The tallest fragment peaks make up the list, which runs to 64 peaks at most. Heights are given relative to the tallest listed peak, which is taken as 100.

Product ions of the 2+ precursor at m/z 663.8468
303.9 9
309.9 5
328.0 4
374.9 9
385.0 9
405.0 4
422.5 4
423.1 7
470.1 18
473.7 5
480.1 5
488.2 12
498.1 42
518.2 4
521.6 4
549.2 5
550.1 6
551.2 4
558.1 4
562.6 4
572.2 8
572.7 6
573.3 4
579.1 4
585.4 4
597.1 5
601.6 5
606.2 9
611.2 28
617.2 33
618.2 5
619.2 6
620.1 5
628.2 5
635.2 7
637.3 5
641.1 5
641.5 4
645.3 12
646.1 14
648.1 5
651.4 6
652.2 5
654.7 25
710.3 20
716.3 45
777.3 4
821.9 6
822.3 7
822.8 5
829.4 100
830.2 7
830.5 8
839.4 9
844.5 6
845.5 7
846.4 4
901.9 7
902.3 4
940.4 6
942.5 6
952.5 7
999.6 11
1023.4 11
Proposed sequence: DPDGIIVELAER (confident, 99%)
Elemental formula: C57H95N15O21; Calculated mass: 1325.6827 Da; Explained intensity: 64%; Bonds covered: 9 of 11; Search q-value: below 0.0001; Precursor neutral mass: 1325.679 Da
Marked peaks:
829.4  y7
716.3  y6
498.1  b5
617.2  y5
611.2  b6
654.7  precursor-H2O²⁺
710.3  b7
470.1  a5
488.2  y4
1023.4  b10
999.6  y9
385.0  b4
374.9  y3
839.4  b8
606.2  y11²⁺
303.9  y2
830.2  y7 13C
952.5  b9
942.5  y8
480.1  b5-H2O
618.2  y5 13C
328.0  b3

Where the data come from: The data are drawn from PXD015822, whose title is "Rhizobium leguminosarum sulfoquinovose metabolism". The origin of the sample is Rhizobium cf. leguminosarum. Recorded for this sample: material: whole cell lysate; treatment: sulfoquinovose. Proteins were proteolysed with trypsin. Which instrument and fragmentation? LTQ Orbitrap Elite and CID. Fragments were measured at unit resolution, so match them within 0.5 m/z.